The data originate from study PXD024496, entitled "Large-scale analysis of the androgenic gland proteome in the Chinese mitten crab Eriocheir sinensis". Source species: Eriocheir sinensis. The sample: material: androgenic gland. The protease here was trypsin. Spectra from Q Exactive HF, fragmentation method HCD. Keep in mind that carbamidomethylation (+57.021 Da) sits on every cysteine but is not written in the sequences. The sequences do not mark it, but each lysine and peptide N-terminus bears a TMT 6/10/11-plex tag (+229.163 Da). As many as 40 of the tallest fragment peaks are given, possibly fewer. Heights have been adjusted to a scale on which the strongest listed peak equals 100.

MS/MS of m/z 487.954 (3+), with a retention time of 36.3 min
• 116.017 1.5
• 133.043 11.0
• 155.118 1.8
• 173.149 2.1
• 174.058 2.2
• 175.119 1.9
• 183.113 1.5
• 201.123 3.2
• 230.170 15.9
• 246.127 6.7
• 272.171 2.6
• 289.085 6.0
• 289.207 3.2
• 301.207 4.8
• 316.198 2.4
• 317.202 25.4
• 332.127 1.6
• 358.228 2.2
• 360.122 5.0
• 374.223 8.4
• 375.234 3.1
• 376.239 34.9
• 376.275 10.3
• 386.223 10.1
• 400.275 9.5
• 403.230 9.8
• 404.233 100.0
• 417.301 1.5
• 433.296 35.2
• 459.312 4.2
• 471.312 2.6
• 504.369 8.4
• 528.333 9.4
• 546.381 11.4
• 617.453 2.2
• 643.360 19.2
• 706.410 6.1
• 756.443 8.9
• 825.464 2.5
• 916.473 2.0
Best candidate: AVQN[Deamidated]LCLGK
Conf.: very strong
Molecular formula: C58[13C]8H114N14[15N]2O18S; Calculated monoisotopic mass: 1460.8427 Da; Explained intensity: 36%; Source protein: Sarcoplasmic calcium-binding protein variant b (SCPb, A0A0B5JGW7); Protein positions: 85-93; Observed mass: 1460.840 Da; Stretches of unproven order: none
Fragment assignments:
| m/z | ion |
|---|---|
| 376.28 | y1 +K |
| 433.30 | y2 +G |
| 546.38 | y3 +L |
| 706.41 | y4 +C |
| 301.21 | b1 +A |
| 400.28 | b2 +V |
| 528.33 | b3 +Q |
| 643.36 | b4 +N[Deamidated] |
| 756.44 | b5 +L |
| 916.47 | b6 +C |
| 133.04 | imm(C(cam)) |
| 230.17 | tag ion |